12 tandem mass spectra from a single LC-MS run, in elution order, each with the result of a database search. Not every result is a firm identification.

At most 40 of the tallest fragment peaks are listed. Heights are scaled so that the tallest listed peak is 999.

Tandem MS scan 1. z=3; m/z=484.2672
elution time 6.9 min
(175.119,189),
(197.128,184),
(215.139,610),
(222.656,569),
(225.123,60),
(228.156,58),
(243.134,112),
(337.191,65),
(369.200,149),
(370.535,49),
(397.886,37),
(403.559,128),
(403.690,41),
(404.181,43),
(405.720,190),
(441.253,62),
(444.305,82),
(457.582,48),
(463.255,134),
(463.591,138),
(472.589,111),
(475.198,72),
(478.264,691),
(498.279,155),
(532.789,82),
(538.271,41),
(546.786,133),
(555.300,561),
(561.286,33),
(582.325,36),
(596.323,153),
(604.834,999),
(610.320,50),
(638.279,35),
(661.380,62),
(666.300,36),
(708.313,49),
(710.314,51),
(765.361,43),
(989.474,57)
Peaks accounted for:
y1 175.119
y3 444.305
y3++ 222.656
y5++ 337.191
y6++ 405.720
y7++ 498.279
y8++ 555.300
y8+++ 370.535
y9++ 604.834
y9+++ 403.559
y10++ 661.380
y10+++ 441.253
b2 243.134
y8-NH3++ 546.786
y9-NH3++ 596.323
b2-H2O 225.123
b8-H2O 989.474
a2 215.139
p-H2O+++ 478.264
Candidates:
1) EIVNK(cam)HNDLRR - 0.75
Observed mass: 1449.780 Da

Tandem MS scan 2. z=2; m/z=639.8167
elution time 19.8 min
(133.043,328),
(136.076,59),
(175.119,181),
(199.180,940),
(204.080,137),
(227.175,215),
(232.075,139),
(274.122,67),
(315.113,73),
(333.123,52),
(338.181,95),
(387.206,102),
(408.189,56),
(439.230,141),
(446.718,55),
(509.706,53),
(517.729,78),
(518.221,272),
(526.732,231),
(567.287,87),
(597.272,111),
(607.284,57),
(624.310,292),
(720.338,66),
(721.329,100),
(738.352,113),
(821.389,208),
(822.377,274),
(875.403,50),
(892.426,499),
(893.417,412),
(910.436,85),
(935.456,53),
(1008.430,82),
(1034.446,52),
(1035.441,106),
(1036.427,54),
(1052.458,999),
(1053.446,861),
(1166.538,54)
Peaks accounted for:
y1 175.119
y2 338.181
y3 439.230
y4 567.287
y5 624.310
y6 738.352
y7 821.389
y8 892.426
y8++ 446.718
y9 1052.458
y9++ 526.732
b2 227.175
b3 387.206
y5-NH3 607.284
y6-H2O 720.338
y6-NH3 721.329
y8-NH3 875.403
y9-H2O 1034.446
y9-H2O++ 517.729
y9-NH3++ 518.221
a2 199.180
int(C(cam)A-CO) 204.080
int(C(cam)A) 232.075
int(IC(cam)) 274.122
int(C(cam)AT(-h2o)) 315.113
imm. C(cam) 133.043
imm. Y 136.076
Candidates:
1) LIC(cam)AT(-h2o)NGQTYR - 0.90
Mods: carbamidomethylation on C3 and dehydration on T5 | Molecular formula: C54H87N17O17S | Precursor mass error: +0.1 ppm | Matched intensity: 71% | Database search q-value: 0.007 | Observed mass: 1277.619 Da | Order not shown by the fragments: none

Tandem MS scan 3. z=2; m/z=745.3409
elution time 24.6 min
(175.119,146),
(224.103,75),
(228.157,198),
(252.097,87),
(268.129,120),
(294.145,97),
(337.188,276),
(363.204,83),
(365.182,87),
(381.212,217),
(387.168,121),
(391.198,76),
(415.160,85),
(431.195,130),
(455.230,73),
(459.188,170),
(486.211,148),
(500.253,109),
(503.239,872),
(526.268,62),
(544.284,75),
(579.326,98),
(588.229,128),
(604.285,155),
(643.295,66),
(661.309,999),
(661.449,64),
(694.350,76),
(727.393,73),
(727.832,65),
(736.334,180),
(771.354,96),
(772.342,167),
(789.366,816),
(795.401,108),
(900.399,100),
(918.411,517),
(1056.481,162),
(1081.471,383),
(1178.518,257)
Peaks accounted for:
y1 175.119
y4 503.239
y5 604.285
y6 661.309
y7 789.366
y8 918.411
y9 1081.471
y10 1178.518
y4-NH3 486.211
y6-H2O 643.295
y7-H2O 771.354
y7-NH3 772.342
y8-H2O 900.399
b3-H2O 294.145
b4-H2O 391.198
p-H2O++ 736.334
int(N(-nh3)TPY) 459.188
Candidates:
1) IN(-nh3)TPYEQGTPC(cam)AR - 0.70
Observed mass: 1488.667 Da

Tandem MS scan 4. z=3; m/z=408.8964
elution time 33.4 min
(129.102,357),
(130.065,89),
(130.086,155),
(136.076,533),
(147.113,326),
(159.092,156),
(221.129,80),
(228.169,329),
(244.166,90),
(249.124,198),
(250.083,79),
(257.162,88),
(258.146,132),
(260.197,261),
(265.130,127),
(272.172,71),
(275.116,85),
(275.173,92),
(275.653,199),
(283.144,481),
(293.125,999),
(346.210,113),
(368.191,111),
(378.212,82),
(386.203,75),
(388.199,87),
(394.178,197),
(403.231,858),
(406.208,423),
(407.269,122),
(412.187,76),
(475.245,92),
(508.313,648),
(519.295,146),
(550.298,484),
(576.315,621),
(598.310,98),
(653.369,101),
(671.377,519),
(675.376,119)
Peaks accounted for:
y1 147.113
y2 275.173
y3 346.210
y4 403.231
y5 550.298
y5++ 275.653
b2 293.125
b3 406.208
b4 519.295
b5 576.315
b6 675.376
y1-H2O 129.102
y1-NH3 130.086
y2-H2O 257.162
y2-NH3 258.146
y4-NH3 386.203
b2-H2O 275.116
b3-H2O 388.199
a2 265.130
a3 378.212
Candidates:
1) (+26)-EHIIGVFGAQK - 0.80
Observed mass: 1223.667 Da

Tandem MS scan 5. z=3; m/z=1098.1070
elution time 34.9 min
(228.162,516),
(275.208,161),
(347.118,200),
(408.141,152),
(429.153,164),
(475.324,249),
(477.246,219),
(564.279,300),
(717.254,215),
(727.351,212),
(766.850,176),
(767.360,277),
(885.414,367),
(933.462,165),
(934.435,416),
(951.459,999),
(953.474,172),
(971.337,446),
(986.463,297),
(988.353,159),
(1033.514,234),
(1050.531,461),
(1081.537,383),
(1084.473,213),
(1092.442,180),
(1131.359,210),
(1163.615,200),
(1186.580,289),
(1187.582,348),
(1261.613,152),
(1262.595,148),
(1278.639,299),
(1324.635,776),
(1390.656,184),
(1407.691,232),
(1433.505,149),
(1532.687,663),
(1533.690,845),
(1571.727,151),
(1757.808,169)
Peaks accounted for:
y2 275.208
y4 475.324
y8 951.459
y9 1050.531
y10 1163.615
y11 1278.639
y12 1407.691
b4 429.153
b9 971.337
b10 1131.359
b13 1433.505
y8-H2O 933.462
y8-NH3 934.435
y9-NH3 1033.514
y11-NH3 1261.613
y12-NH3 1390.656
p-NH3+++ 1092.442
int(YED) 408.141
Candidates:
1) C(cam)PGNC(cam)DN(-nh3)GLC(cam)TNSC(cam)EYEDLVSNC(cam)DSLKK - 0.20
2) C(cam)PGNC(cam)DNGLC(cam)TN(-nh3)SC(cam)EYEDLVSNC(cam)DSLKK - 0.10
Localization is not certain.
Observed mass: 3291.299 Da

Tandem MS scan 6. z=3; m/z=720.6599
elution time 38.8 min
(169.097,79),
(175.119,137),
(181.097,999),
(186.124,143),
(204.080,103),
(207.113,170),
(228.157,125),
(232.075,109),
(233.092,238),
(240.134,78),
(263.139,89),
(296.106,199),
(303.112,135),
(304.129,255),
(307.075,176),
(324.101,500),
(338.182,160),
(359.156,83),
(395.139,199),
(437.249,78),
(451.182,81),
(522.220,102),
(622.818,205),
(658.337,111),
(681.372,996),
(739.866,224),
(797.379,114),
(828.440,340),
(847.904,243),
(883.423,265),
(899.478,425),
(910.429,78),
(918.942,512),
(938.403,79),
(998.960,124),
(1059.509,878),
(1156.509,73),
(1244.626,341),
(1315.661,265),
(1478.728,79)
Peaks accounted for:
y1 175.119
y2 338.182
y3 437.249
y5 681.372
y6 828.440
y7 899.478
y8 1059.509
y9 1244.626
y9++ 622.818
y10 1315.661
y10++ 658.337
y11 1478.728
y11++ 739.866
y12++ 797.379
y13++ 847.904
y14++ 883.423
y15++ 918.942
y16++ 998.960
b2 324.101
b3 395.139
y15-NH3++ 910.429
a2 296.106
int(C(cam)A-CO) 204.080
int(C(cam)A) 232.075
int(VY) 263.139
int(C(cam)AA) 303.112
int(AATD) 359.156
int(ATDY) 451.182
Candidates:
1) YC(cam)AATDYAK(cam)C(cam)AFPFVYR - 0.90
Mods: carbamidomethylation on C2, carbamidomethylation on K9 and carbamidomethylation on C10 | Molecular formula: C99H138N24O27S2 | Precursor mass error: -1.2 ppm | Matched intensity: 74% | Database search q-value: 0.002 | Observed mass: 2158.958 Da | Order not shown by the fragments: P13-F14

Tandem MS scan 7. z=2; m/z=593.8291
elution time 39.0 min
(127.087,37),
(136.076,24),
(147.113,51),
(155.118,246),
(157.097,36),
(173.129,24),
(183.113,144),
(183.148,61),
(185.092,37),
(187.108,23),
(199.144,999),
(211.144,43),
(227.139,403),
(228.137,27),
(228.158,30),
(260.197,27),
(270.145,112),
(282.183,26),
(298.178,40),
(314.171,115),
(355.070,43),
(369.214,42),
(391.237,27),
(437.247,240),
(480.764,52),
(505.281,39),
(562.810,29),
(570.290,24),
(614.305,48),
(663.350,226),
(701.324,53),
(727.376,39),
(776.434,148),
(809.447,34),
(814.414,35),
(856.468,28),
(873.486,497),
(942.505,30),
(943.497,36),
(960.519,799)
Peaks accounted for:
y1 147.113
y2 260.197
y3 391.237
y4 505.281
y6 663.350
y7 776.434
y8 873.486
y8++ 437.247
y9 960.519
y9++ 480.764
b2 227.139
b3 314.171
y8-NH3 856.468
y9-H2O 942.505
y9-NH3 943.497
a2 199.144
int(SP-CO) 157.097
int(PL-CO) 183.148
int(SP) 185.092
int(VS) 187.108
int(PL) 211.144
int(PLA) 282.183
int(SPL) 298.178
int(SPLA) 369.214
Candidates:
1) (+26)-TVSPLASNMLK - 0.45
Observed mass: 1185.644 Da

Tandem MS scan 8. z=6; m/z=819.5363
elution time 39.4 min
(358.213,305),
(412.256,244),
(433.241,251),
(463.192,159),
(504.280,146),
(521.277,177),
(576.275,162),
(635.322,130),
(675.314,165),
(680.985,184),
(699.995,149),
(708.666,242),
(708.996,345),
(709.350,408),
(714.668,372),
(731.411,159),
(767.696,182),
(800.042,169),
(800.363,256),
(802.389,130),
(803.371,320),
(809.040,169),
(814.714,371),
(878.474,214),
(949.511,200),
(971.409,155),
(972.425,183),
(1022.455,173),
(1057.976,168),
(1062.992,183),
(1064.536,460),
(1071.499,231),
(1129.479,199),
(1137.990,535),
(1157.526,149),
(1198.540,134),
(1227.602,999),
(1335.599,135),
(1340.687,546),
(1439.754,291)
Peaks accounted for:
y7 971.409
y9 1198.540
y10 1335.599
y12++ 800.363
y16++ 1022.455
y17++ 1057.976
y18++ 1137.990
b16+++ 680.985
b17++ 1071.499
b17+++ 714.668
b19+++ 814.714
y18-NH3++ 1129.479
b17-NH3++ 1062.992
Candidates:
1) RPPNC(cam)DIYK(cam)DVLHC(cam)TNTWNPVC(cam)ATDDITYHNIC(cam)TFC(cam)QQK - 0.25
2) RPPNC(cam)DIYKDVLH(cam)C(cam)TNTWNPVC(cam)ATDDITYHNIC(cam)TFC(cam)QQK - 0.05
Localization is not certain.
Observed mass: 4911.174 Da

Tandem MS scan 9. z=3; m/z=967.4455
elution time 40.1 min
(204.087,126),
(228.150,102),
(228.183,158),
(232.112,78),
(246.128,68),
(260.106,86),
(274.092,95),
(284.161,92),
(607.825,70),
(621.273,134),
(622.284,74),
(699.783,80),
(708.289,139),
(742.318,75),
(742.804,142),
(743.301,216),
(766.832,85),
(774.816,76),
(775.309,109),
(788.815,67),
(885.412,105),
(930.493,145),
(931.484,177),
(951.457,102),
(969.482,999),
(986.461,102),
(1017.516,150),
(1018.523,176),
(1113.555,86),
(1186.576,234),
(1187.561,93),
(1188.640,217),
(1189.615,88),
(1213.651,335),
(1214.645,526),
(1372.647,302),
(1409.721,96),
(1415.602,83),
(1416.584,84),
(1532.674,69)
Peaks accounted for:
y4 621.273
y7 930.493
y8 1017.516
y10 1213.651
y8 iso1 1018.523
Candidates:
1) PM(ox)EYSHFYNTGAC(cam)IPVSPLVC(cam)QWK - 0.50
2) PMEYSH(ox)FYNTGAC(cam)IPVSPLVC(cam)QWK - 0.05
Localization is not certain.
Observed mass: 2899.315 Da

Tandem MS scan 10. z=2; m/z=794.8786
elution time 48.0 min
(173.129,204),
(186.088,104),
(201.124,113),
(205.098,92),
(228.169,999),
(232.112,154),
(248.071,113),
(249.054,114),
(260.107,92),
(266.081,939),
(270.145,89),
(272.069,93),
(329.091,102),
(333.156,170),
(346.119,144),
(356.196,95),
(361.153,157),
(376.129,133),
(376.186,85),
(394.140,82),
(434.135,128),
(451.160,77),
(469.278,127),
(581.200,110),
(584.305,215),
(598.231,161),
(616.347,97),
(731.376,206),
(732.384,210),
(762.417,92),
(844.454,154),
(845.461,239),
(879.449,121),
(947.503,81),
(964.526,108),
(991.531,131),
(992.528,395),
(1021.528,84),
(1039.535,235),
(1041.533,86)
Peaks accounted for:
y2 266.081
y3 394.140
y4 451.160
y5 598.231
b4 356.196
b5 469.278
b6 584.305
b7 731.376
b8 844.454
b9 991.531
y2-H2O 248.071
y3-H2O 376.129
y4-NH3 434.135
y5-NH3 581.200
int(FGQ) 333.156
int(GQC(cam)) 346.119
int(LDF) 376.186
Candidates:
1) (+26)-SGGKLDFLFFGQC(cam)S - 0.80
Observed mass: 1587.743 Da

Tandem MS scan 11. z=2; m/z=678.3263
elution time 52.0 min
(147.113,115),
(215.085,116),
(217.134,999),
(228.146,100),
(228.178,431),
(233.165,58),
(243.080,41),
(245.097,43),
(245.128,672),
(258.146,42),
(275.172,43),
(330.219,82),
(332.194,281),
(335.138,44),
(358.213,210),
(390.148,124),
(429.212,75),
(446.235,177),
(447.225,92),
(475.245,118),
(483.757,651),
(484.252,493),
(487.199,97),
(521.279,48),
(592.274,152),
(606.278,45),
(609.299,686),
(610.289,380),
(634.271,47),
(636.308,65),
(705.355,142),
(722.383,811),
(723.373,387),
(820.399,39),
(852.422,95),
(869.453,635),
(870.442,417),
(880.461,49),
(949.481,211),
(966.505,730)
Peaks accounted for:
y1 147.113
y2 275.172
y3 332.194
y4 446.235
y5 609.299
y6 722.383
y7 869.453
y8 966.505
y8++ 483.757
b2 243.080
b3 390.148
b4 487.199
b5 634.271
y2-NH3 258.146
y4-NH3 429.212
y5-NH3 592.274
y6-NH3 705.355
y7-NH3 852.422
y8-NH3 949.481
y8-NH3++ 475.245
a2 215.085
a5 606.278
int(FP-CO) 217.134
int(FP) 245.128
int(YNG) 335.138
int(PFI) 358.213
int(PFIY) 521.279
Candidates:
1) C(pyrocam)VFPFIYNGQK - 0.75
Observed mass: 1354.638 Da

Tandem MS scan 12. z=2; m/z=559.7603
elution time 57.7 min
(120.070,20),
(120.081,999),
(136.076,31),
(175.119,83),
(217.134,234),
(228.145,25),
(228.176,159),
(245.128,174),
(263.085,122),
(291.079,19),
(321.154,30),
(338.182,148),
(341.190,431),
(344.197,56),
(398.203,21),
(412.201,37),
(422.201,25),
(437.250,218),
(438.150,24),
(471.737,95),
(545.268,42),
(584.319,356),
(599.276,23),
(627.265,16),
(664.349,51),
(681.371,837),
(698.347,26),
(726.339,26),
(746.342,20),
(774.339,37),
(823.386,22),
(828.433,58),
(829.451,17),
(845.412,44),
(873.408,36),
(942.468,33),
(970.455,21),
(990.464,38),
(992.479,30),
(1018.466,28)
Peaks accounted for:
y1 175.119
y2 338.182
y3 437.250
y4 584.319
y5 681.371
y5++ 341.190
y6 828.433
b2 291.079
b3 438.150
y2-NH3 321.154
y5-NH3 664.349
a2 263.085
int(FP-CO) 217.134
int(FP) 245.128
int(PFV) 344.197
imm. F 120.081
imm. Y 136.076
Candidates:
1) C(pyrocam)FFPFVYR - 0.75
Observed mass: 1117.506 Da

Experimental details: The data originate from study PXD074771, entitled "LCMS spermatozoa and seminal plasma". Derived from Equus caballus. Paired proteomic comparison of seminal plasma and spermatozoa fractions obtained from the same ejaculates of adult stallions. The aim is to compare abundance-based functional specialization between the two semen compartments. Experimental condition: material: seminal plasma. The digestion used trypsin. Recorded with HCD fragmentation (instrument: Q Exactive HF).